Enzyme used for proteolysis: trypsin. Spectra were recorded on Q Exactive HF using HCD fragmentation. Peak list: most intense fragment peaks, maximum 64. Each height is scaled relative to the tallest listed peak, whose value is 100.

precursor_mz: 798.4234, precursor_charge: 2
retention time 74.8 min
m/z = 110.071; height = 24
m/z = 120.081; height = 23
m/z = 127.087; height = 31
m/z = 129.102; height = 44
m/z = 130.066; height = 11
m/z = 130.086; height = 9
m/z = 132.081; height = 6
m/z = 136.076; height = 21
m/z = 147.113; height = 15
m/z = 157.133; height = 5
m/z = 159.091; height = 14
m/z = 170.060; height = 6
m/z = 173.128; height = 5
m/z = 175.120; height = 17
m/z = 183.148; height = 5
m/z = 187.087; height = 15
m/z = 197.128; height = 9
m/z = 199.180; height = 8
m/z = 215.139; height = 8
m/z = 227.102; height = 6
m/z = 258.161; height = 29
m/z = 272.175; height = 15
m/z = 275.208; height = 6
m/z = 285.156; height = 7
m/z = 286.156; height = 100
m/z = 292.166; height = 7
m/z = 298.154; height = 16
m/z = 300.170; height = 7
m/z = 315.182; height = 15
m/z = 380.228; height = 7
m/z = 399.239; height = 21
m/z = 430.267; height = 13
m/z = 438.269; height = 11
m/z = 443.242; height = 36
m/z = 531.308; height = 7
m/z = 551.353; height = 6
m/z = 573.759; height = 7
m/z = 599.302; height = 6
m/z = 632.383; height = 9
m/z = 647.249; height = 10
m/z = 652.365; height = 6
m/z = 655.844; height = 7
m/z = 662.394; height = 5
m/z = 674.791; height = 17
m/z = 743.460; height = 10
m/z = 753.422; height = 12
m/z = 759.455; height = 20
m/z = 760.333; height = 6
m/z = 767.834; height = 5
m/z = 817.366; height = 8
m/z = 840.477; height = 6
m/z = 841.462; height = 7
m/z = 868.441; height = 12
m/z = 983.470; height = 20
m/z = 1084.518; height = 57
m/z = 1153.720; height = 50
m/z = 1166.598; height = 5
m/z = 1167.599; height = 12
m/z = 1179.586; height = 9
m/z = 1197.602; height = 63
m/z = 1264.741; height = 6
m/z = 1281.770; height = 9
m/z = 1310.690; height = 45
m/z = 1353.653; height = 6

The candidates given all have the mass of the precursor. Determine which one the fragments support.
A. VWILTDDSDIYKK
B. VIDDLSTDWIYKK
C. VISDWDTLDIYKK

A

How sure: 99%
Assigned peaks: y1 (147.113); y2 (275.208); y3 (438.269); y4 (551.353); y6 (753.422); y7 (868.441); y8 (983.470); y9 (1084.518); y10 (1197.602); y10++ (599.302); y11 (1310.690); y11++ (655.844); b2 (286.156); b3 (399.239); y1-H2O (129.102); y1-NH3 (130.086); y10-H2O (1179.586); a2 (258.161); internal LT-H2O (197.128); internal LT (215.139); internal WI-CO (272.175); internal YK (292.166); internal WI (300.170); imm. Y (136.076); imm. W (159.091)